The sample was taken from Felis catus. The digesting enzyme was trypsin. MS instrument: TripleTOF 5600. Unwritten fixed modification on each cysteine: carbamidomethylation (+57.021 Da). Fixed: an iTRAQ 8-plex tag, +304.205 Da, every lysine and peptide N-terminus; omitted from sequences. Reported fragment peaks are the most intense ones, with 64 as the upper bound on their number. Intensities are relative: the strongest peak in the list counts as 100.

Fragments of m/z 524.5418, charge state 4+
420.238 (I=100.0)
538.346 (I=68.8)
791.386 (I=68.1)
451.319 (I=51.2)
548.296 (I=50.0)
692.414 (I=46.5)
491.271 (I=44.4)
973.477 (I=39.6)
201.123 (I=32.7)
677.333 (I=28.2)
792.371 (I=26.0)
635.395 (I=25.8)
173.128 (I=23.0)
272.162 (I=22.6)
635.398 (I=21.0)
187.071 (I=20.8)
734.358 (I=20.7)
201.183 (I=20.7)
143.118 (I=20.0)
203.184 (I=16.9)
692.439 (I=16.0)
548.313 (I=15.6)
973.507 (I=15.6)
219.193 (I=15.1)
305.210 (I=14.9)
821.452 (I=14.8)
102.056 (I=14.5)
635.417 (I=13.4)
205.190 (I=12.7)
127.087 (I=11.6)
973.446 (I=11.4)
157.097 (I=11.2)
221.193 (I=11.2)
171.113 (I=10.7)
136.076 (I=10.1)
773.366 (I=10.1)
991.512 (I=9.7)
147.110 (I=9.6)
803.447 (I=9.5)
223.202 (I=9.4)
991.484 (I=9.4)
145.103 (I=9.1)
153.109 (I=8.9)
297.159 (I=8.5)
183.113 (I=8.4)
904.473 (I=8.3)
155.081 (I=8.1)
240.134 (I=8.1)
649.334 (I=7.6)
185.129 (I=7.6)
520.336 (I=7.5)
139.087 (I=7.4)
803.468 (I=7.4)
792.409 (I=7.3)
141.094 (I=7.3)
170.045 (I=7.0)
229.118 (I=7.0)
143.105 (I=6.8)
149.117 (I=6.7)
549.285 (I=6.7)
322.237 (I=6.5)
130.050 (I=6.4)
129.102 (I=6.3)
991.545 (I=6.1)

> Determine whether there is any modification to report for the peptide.
No, nothing to report.

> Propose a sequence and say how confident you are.
- DAGEGGLSLAVEGPSK (confident)

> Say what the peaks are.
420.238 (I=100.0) b1
538.346 (I=68.8) y2
791.386 (I=68.1) b6
451.319 (I=51.2) y1
548.296 (I=50.0) b3
692.414 (I=46.5) y4
491.271 (I=44.4) b2
973.477 (I=39.6) b8-H2O
201.123 (I=32.7) internal-LS
677.333 (I=28.2) b4
792.371 (I=26.0) ?
635.395 (I=25.8) ?
173.128 (I=23.0) internal-LS-CO
272.162 (I=22.6) ?
635.398 (I=21.0) y3
187.071 (I=20.8) internal-GE
734.358 (I=20.7) b5
201.183 (I=20.7) ?
143.118 (I=20.0) internal-GL-CO
203.184 (I=16.9) ?
692.439 (I=16.0) ?
548.313 (I=15.6) ?
973.507 (I=15.6) ?
219.193 (I=15.1) ?
305.210 (I=14.9) intact tag
821.452 (I=14.8) y5
102.056 (I=14.5) E immonium
635.417 (I=13.4) ?
205.190 (I=12.7) ?
127.087 (I=11.6) internal-GP-CO
973.446 (I=11.4) ?
157.097 (I=11.2) ?
221.193 (I=11.2) ?
171.113 (I=10.7) internal-GL
136.076 (I=10.1) ?
773.366 (I=10.1) b6-H2O
991.512 (I=9.7) b8
147.110 (I=9.6) ?
803.447 (I=9.5) y5-H2O
223.202 (I=9.4) ?
991.484 (I=9.4) ?
145.103 (I=9.1) ?
153.109 (I=8.9) ?
297.159 (I=8.5) ?
183.113 (I=8.4) internal-LS-H2O
904.473 (I=8.3) b7
155.081 (I=8.1) internal-GP
240.134 (I=8.1) ?
649.334 (I=7.6) ?
185.129 (I=7.6) internal-LA
520.336 (I=7.5) y2-H2O
139.087 (I=7.4) ?
803.468 (I=7.4) ?
792.409 (I=7.3) ?
141.094 (I=7.3) ?
170.045 (I=7.0) ?
229.118 (I=7.0) internal-VE
143.105 (I=6.8) ?
149.117 (I=6.7) ?
549.285 (I=6.7) ?
322.237 (I=6.5) ?
130.050 (I=6.4) ?
129.102 (I=6.3) ?
991.545 (I=6.1) ?

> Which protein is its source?
Calponin-homology (CH) domain-containing protein (FLNC, A0ABI7X0H7), residues 1902 to 1917.

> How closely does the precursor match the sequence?
The error is -1.8 ppm relative to the theoretical m/z of 524.5427.

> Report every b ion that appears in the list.
b1, b2, b3, b4, b5, b6, b7 and b8.

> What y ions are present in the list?
y1, y2, y3, y4 and y5.